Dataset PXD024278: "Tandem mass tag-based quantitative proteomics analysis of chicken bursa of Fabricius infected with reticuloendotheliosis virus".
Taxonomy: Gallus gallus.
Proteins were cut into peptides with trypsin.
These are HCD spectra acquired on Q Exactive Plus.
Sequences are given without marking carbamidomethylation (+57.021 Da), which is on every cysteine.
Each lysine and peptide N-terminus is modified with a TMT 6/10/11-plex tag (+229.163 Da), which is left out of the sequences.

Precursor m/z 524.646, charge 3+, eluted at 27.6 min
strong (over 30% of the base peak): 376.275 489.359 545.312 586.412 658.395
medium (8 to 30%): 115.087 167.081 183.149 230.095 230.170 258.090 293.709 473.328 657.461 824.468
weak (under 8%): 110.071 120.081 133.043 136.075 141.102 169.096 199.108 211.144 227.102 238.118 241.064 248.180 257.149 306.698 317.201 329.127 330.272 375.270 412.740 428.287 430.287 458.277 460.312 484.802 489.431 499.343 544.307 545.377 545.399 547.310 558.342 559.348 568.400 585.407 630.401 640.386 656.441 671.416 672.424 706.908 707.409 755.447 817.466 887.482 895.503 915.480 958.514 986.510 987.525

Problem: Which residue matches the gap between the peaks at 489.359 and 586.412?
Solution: They sit 97.053 apart, and that matches proline (P) (residue mass 97.053).

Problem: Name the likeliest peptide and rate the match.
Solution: SLDLPCAPLK 99%

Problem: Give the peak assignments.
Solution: imm. C(cam) at 133.043, AP-CO internal at 141.102, AP internal at 169.096, LP-CO internal at 183.149, LP internal at 211.144, PC-CO internal at 230.095, tag ion at 230.170, PC internal at 258.090, y3^2 at 293.709, b1 at 317.201, PCA internal at 329.127, y1 at 376.275, b2 at 430.287, y2 at 489.359, b3 at 545.312, y3-H2O at 568.400, y3 at 586.412, a4 at 630.401, b4-H2O at 640.386, b4 at 658.395, b5 at 755.447, a6 at 887.482, b6 at 915.480, b7 at 986.510

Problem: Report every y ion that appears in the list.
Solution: y1, y2 and y3.